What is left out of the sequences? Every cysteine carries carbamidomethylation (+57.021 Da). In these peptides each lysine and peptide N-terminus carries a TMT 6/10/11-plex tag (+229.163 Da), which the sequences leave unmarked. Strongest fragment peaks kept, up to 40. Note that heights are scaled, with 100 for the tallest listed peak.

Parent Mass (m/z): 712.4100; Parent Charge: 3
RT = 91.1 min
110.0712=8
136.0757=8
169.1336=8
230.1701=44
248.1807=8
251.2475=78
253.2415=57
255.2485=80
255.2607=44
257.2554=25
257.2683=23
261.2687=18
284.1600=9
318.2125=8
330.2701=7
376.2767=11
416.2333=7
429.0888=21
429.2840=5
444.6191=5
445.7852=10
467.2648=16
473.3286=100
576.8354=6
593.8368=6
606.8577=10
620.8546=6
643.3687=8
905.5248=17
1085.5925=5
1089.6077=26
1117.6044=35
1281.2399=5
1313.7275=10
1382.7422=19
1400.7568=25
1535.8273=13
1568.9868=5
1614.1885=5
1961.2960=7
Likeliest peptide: AN(deam)KCPSPVSYVPK
Confidence: 98%
Modified residues: deamidation on N2; Monoisotopic mass: 2134.2065 Da; Matched intensity: 38%; Backbone bonds with an ion: 7 of 12; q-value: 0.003; Measured neutral mass: 2134.208 Da; Order taken from the database: A1-N2, K3-C4, P5-S6, P7-V8, Y10-V11
Matched peaks:
- 376.2767: y1
- 473.3286: y2
- 416.2333: b2
- 467.2648: b4(2+)
- 1117.6044: b6
- 1313.7275: b8
- 1400.7568: b9
- 1382.7422: b9-18
- 1089.6077: a6
- 284.1600: internal SPV
- 136.0757: Imm-Y
- 230.1701: whole tag

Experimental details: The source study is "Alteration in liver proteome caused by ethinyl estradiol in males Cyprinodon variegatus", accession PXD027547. Organism(s): Cyprinodon variegatus. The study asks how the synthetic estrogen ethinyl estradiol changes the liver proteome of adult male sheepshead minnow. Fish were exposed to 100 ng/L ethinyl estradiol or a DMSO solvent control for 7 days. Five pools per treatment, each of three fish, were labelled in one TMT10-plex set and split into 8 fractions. Protease: trypsin. What were the spectra measured on? LTQ Orbitrap Elite.